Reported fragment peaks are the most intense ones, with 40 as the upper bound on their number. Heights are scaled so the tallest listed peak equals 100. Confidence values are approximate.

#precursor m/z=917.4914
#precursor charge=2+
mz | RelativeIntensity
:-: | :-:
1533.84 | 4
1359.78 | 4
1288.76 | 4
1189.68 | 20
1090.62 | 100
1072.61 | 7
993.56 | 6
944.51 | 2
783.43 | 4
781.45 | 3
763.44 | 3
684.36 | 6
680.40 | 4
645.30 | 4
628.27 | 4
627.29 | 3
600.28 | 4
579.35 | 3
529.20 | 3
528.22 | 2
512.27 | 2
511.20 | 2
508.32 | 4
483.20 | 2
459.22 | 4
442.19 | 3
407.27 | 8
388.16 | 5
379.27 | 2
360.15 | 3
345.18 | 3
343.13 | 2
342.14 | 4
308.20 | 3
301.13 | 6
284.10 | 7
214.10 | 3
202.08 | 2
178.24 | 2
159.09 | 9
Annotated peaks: immonium W 159.09; internal-NS 202.08; b2-NH3 284.10; b2 301.13; internal-PPI 308.20; internal-SSAV 345.18; internal-NSSA 360.15; b3 388.16; internal-VPPI 407.27; internal-PPIVT 508.32; y4 512.27; b5-H2O 528.22; b5-NH3 529.20; internal-PPIVTA 579.35; b6-H2O 627.29; b6-NH3 628.27; b6 645.30; y13++ 680.40; y6 684.36; y7 783.43; y9 993.56; y10-H2O 1072.61; y10 1090.62; y11 1189.68; y12 1288.76; y13 1359.78; y15 1533.84
Candidates, best first:
1) WNSSAVVPPIVTATTYK [0.99]
Modified residues: none; Formula: C85H132N20O25; Precursor mass error: +0.5 ppm; Share of listed intensity explained: 87%; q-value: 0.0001; From protein: cystathionine gamma-lyase (LOC113502164, A0A7E5WG34); Organism: Trichoplusia ni; Neutral mass: 1832.968 Da; Order not shown by the fragments: W1-N2, P9-I10, T12-A13, T14-K17

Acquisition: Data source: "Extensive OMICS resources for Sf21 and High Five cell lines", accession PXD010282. Species listed for the study: Spodoptera frugiperda and Trichoplusia ni. The sample: strain: High Five; material: cells; extract: tryptic peptides, high pH reversed-phase prefractionated; method: MaxQuant Andromeda peak list, HCD FTMS. Digest: trypsin. Fragments with a clear isotope pattern were recalculated as singly charged ions.